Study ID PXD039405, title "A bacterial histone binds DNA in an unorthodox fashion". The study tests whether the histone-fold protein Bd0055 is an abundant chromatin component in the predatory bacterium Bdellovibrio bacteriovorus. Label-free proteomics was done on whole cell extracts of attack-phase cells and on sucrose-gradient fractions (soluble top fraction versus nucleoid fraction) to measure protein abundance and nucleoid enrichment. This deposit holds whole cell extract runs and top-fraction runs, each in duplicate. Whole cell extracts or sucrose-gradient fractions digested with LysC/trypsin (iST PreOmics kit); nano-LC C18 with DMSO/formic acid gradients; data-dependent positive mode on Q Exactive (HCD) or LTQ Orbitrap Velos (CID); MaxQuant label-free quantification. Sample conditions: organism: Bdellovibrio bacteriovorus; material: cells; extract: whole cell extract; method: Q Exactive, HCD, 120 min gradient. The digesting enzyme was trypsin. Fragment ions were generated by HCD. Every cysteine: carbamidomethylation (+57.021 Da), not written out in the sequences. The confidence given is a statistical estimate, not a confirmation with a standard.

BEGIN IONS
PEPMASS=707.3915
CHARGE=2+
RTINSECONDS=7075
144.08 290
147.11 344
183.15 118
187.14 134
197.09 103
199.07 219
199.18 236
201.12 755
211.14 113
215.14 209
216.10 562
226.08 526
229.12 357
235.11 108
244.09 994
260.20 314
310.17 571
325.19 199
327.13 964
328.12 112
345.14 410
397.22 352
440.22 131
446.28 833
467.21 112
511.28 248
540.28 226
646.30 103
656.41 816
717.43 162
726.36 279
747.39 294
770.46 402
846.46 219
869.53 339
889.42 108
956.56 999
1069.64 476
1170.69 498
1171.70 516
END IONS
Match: NETLSVNPIWIK (99%)
Mods: none; Monoisotopic mass: 1412.7664 Da; Error: +1.5 ppm; Share of listed intensity explained: 75%; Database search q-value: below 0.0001; Stretches of unproven order: N1-E2, P8-I9
Ion assignments: 147.11 is y1, 183.15 is int(PI-CO), 187.14 is int(TL-CO), 201.12 is int(LS), 211.14 is int(PI), 215.14 is int(TL), 216.10 is a2, 226.08 is b2-H2O, 244.09 is b2, 260.20 is y2, 325.19 is int(NPI), 327.13 is b3-H2O, 328.12 is b3-NH3, 345.14 is b3, 397.22 is int(PIW), 440.22 is b4-H2O, 446.28 is y3, 656.41 is y5, 770.46 is y6, 869.53 is y7, 956.56 is y8, 1069.64 is y9, 1170.69 is y10, 1171.70 is y10 isotope